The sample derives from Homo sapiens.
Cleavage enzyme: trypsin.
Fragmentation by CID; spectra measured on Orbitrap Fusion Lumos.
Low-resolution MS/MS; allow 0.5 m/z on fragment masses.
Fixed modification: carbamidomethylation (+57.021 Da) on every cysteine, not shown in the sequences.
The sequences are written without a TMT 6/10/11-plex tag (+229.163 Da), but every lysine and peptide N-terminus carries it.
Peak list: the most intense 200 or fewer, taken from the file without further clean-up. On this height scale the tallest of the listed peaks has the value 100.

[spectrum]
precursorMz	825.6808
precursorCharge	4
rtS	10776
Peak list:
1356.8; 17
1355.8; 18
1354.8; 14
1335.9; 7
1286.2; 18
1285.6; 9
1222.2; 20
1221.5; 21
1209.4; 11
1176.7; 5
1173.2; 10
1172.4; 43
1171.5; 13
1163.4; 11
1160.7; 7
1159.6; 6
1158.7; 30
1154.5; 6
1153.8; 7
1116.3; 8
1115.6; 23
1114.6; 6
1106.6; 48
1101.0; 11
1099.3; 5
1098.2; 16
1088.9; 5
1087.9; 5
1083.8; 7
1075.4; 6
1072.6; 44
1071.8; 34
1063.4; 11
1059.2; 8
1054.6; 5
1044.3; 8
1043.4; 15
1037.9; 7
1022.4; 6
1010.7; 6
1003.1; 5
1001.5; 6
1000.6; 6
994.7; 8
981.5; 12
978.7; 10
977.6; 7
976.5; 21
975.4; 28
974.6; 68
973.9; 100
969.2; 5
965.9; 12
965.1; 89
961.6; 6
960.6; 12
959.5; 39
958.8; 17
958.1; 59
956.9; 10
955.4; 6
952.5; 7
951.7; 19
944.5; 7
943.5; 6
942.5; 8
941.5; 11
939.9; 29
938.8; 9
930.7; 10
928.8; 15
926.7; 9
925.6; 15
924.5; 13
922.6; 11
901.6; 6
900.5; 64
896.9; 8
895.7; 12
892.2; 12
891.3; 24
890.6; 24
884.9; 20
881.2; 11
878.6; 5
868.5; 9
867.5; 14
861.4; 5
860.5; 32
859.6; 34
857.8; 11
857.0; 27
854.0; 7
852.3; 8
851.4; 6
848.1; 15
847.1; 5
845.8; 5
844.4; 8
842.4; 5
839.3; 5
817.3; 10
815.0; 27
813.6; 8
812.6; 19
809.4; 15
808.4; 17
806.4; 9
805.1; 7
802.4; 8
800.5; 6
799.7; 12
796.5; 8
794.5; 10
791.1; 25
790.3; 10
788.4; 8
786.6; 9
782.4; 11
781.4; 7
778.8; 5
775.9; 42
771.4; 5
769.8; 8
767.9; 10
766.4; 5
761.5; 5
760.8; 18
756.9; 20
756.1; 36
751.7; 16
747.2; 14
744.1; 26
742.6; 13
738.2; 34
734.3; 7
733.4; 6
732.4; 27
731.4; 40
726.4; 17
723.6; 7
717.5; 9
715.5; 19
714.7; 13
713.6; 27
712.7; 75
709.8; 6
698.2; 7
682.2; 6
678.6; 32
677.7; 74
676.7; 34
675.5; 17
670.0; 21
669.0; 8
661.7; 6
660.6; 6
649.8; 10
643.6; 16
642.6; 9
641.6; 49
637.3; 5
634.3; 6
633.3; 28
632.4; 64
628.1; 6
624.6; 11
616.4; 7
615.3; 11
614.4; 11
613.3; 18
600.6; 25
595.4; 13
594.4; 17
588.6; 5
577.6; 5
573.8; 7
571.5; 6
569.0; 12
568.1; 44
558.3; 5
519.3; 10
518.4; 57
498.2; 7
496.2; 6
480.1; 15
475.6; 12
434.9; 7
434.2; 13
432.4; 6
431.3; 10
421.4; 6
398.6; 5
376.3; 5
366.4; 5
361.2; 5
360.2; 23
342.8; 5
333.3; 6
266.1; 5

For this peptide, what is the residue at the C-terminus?
The residue is arginine (R).

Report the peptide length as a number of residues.
The peptide is 30 residues long.

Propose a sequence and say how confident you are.
NDHSLAPAVFAASSNSFPVSIVQVNSAGQR
Chance of being right: 99%
Could also be: none

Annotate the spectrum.
360.2: y3, 361.2: y3 M+1, 431.3: y4, 518.4: y5, 519.3: y5 M+1, 568.1: b9++ or a3, 632.4: y6, 633.3: y6 M+1, 641.6: b10++, 712.7: b12++, 731.4: y7, 756.1: b13++, 796.5: b5, 859.6: y8, 867.5: b6, 868.5: b6 M+1, 895.7: y17++, 973.9: b17++, 1071.8: b19++ or y10, 1083.8: y21++, 1158.7: y11, 1159.6: y11 M+1, 1221.5: b22++, 1354.8: y13

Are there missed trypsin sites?
None were missed.

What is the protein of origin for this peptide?
Citron Rho-interacting kinase (CIT, O14578), residues 1768 to 1797.